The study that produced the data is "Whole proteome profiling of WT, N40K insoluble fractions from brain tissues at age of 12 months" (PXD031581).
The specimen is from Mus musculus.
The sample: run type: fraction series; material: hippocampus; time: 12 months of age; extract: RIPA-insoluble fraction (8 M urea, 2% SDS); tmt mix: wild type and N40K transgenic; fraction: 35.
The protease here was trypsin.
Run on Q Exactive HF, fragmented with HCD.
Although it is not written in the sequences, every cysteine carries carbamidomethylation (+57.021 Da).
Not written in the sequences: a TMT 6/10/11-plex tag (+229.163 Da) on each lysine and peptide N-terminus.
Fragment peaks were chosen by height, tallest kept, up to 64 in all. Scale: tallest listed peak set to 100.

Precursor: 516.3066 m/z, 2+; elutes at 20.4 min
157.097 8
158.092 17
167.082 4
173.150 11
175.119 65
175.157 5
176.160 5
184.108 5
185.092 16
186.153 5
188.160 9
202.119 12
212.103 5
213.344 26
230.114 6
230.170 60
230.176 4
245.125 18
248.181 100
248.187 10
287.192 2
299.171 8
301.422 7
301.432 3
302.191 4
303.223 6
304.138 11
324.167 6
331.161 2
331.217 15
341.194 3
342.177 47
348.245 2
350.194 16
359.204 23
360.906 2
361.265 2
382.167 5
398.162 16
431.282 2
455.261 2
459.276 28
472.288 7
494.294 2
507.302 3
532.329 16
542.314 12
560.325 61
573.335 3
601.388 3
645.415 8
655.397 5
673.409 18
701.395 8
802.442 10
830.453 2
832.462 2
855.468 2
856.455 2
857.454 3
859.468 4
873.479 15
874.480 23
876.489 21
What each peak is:
m/z 157.097: internal-PS-CO
m/z 158.092: y1-NH3
m/z 167.082: internal-PS-H2O
m/z 175.119: y1
m/z 185.092: internal-PS
m/z 202.119: internal-QT-CO
m/z 212.103: internal-QT-H2O
m/z 230.114: internal-QT
m/z 230.170: cleaved tag
m/z 245.125: y2-NH3
m/z 303.223: a1
m/z 331.217: b1
m/z 341.194: y3-H2O
m/z 342.177: y3-NH3
m/z 359.204: y3
m/z 431.282: a2
m/z 455.261: y4-NH3
m/z 459.276: b2
m/z 472.288: y4
m/z 507.302: precursor-H2O(2+)
m/z 532.329: a3
m/z 542.314: b3-H2O
m/z 560.325: b3
m/z 573.335: y5
m/z 645.415: a4
m/z 655.397: b4-H2O
m/z 673.409: b4
m/z 701.395: y6
Sequence: TQTLPSR
Estimated probability: 0.95
Molecular formula: C41[13C]4H79N12[15N]O14
Error: +1.2 ppm
Intensity explained: 57%
Bonds covered: 5 of 6
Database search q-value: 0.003
Source protein: Serine/threonine-protein kinase BRSK1 (Brsk1, Q5RJI5)
Position in protein: 475-481
Protein's organism: Mus musculus
Precursor neutral mass: 1030.599 Da